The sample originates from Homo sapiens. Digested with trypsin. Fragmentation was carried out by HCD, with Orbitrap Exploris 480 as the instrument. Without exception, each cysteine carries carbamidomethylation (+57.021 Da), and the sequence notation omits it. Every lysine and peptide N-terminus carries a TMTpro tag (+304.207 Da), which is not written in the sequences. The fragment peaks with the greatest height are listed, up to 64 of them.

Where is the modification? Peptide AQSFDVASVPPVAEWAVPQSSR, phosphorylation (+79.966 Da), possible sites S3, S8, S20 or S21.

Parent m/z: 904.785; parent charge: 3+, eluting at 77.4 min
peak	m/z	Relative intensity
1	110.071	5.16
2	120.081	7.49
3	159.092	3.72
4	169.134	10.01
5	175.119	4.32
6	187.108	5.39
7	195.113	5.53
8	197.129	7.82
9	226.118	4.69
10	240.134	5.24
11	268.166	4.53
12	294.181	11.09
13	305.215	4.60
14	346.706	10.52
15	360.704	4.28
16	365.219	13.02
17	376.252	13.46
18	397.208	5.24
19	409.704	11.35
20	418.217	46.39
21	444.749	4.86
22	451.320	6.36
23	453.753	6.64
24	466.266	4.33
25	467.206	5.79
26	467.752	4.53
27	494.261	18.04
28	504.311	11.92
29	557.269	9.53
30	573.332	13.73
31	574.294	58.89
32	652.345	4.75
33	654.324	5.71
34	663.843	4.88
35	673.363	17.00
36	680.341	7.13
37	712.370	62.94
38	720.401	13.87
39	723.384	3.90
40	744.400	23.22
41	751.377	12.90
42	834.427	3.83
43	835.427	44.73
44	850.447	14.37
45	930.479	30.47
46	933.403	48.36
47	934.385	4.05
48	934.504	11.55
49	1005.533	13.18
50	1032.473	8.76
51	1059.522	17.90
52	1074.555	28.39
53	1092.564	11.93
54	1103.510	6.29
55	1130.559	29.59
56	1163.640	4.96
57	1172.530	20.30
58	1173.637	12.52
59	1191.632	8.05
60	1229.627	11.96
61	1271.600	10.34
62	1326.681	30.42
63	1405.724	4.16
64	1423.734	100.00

The modification sits at S3, so the peptide is AQS(ph)FDVASVPPVAEWAVPQSSR. The modification must be on S3, not on S8, to fit b5 at 933.403, b6 at 1032.473 and b7 at 1103.510. A fit to y5 at 574.294, y13++ at 712.370 and y13 at 1423.734 is obtained with S3 and not with S20. What is seen for y5 at 574.294, y13++ at 712.370 and y13 at 1423.734 fits S3 and does not fit S21.

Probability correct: 99%
Peak labels: 120.08 immonium F; 159.09 immonium W; 169.13 int. VP-CO; 175.12 y1; 187.11 int. SV; 195.11 int. PP; 197.13 int. VP; 226.12 int. PQ; 268.17 int. PVA; 294.18 int. VPP; 305.22 intact tag; 365.22 int. PPVA; 376.25 b1; 397.21 int. PVAE; 494.26 int. PPVAE; 504.31 b2; 557.27 y5-NH3; 573.33 b3-H3PO4; 574.29 y5; 654.32 int. PVAEWA; 663.84 y12++; 673.36 y6; 680.34 int. PPVAEW; 712.37 y13++; 720.40 b4-H3PO4; 744.40 y7; 835.43 b5-H3PO4; 930.48 y8; 933.40 b5; 934.50 b6-H3PO4; 1005.53 b7-H3PO4; 1032.47 b6; 1059.52 y9; 1092.56 b8-H3PO4; 1103.51 b7; 1130.56 y10; 1172.53 b8-H2O; 1191.63 b9-H3PO4; 1229.63 y11; 1271.60 b9-H2O; 1326.68 y12; 1405.72 y13-H2O; 1423.73 y13